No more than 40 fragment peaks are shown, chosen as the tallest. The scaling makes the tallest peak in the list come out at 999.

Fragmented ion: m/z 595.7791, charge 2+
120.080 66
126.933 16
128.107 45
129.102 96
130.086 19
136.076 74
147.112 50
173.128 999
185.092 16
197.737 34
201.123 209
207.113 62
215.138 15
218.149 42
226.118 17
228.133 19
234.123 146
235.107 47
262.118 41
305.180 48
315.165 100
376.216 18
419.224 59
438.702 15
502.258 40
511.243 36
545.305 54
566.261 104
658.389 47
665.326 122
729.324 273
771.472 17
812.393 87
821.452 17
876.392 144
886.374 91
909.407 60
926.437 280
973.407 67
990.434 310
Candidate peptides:
1. SINFYM[+15.9949]NSAK	high
Elemental formula: C52H79N13O17S; Theoretical neutral mass: 1189.5438 Da; Explained intensity: 89%; Bond coverage: 8 of 9; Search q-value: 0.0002; Observed mass: 1189.544 Da
Labelled peaks:
147.11: y1 +K
218.15: y2 +A
305.18: y3 +S
419.22: y4 +N
566.26: y5 +M[+15.9949]
729.32: y6 +Y
876.39: y7 +F
438.70: y7++
990.43: y8 +N
201.12: b2 +SI
315.17: b3 +N
886.37: b7
973.41: b8 +S
129.10: y1-H2O
130.09: y1-NH3
502.26: y5-CH4SO
665.33: y6-CH4SO
812.39: y7-CH4SO
926.44: y8-CH4SO
909.41: b8-CH4SO
173.13: a2
228.13: internal-IN
234.12: internal-NF-CO
262.12: internal-NF
120.08: F immonium
136.08: Y immonium

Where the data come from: The sample was digested using trypsin. How were the ions fragmented? By HCD.